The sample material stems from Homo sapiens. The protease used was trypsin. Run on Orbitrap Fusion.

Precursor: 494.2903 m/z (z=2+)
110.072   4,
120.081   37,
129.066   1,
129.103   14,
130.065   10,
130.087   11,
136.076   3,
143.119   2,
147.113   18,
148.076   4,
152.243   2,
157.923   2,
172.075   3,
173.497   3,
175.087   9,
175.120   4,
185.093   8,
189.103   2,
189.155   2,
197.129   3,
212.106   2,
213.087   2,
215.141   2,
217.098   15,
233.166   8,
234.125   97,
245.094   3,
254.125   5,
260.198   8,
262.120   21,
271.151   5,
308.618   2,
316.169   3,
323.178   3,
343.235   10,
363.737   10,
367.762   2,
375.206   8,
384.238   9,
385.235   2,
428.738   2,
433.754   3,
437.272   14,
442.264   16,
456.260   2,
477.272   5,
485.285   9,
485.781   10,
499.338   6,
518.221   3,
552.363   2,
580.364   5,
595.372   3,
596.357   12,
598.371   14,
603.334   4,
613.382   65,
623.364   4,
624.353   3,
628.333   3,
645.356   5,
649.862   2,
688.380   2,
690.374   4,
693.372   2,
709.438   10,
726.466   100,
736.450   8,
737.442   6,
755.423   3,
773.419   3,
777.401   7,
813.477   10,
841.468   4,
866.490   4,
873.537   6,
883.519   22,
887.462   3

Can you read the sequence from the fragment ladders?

Precursor at m/z 494.2903 and 2+, hence neutral mass 986.566 Da.

For the y series, read from the C-terminus and start from water plus a proton (19.018):
y1 147.113: +128.095 = K
y3 343.235: +196.122 = a gap (could be P + V, in either order)
y4 499.338: +156.103 = R
y5 613.382: +114.044 = N
y6 726.466: +113.084 = L/I
y7 873.537: +147.071 = F
Remaining mass between the last y ion and MH+: 114.04 = N

We read the b series from the N-terminus, starting from a proton (1.007):
b2 262.120: +261.113 = a gap (could be F + N, in either order)
b3 375.206: +113.086 = L/I
b5 645.356: +270.150 = a gap (could be N + R, in either order)
b7 841.468: +196.112 = a gap (could be P + V, in either order)
(MH+ - H2O) less the final b ion: 128.09 = K

Partial sequence: NFLNR(196.112 Da)K. L stands for leucine or isoleucine, which have the same mass.

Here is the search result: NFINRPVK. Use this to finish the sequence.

196.112: PV, 196.121 by calculation
Peptide mass: 986.566 Da (calculated).

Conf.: near certain, 99%
Explained peaks: imm(F) = 120.081; y1-H2O = 129.103; y1-NH3 = 130.087; y1 = 147.113; int. PV = 197.129; a2 = 234.125; b2-NH3 = 245.094; b2 = 262.120; int. NR = 271.151; b5^2+ = 323.178; y3 = 343.235; y6^2+ = 363.737; b3 = 375.206; int. INR = 384.238; y7^2+ = 437.272; precursor-H2O^2+ = 485.285; precursor-NH3^2+ = 485.781; y4 = 499.338; y5-NH3 = 596.357; y5 = 613.382; b5 = 645.356; y6-NH3 = 709.438; y6 = 726.466; a7 = 813.477; b7 = 841.468; y7 = 873.537